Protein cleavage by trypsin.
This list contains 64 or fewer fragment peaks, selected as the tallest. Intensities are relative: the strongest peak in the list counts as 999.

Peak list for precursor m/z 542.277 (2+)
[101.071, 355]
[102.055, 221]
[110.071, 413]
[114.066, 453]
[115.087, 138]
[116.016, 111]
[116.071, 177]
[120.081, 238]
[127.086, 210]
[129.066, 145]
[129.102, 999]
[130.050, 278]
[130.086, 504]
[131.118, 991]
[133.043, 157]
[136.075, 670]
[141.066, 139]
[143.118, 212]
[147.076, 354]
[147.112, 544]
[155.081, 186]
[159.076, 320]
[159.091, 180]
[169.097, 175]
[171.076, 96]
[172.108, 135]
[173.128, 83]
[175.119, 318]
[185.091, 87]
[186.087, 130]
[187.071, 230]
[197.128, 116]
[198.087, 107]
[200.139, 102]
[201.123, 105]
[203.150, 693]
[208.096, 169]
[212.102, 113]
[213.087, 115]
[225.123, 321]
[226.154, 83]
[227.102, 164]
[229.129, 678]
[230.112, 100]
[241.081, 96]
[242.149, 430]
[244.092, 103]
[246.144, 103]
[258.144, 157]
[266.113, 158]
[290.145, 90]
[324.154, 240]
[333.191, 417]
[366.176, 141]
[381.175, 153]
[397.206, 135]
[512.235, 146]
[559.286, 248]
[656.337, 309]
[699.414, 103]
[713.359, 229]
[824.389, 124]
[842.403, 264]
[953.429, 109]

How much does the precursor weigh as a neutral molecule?
1082.539 Da, from (m/z − 1.00728) × 2.

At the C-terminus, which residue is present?
Lysine, written K.

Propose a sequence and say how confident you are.
- LQEGPPEWK (prob. 0.99)

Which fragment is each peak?
101.071 is Imm-Q, 102.055 is Imm-E, 129.102 is y_1-H2O, 130.086 is y_1-NH3, 147.112 is y_1, 159.091 is Imm-W, 225.123 is b_2-NH3, 242.149 is b_2, 324.154 is int PPE, 333.191 is y_2, 381.175 is int EGPP, 559.286 is y_4, 656.337 is y_5, 713.359 is y_6, 824.389 is y_7-H2O, 842.403 is y_7, 953.429 is y_8-NH3

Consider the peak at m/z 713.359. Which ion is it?
The ion at m/z 713.359 is y_6, corresponding to the last 6 residues (GPPEWK), charge 1+.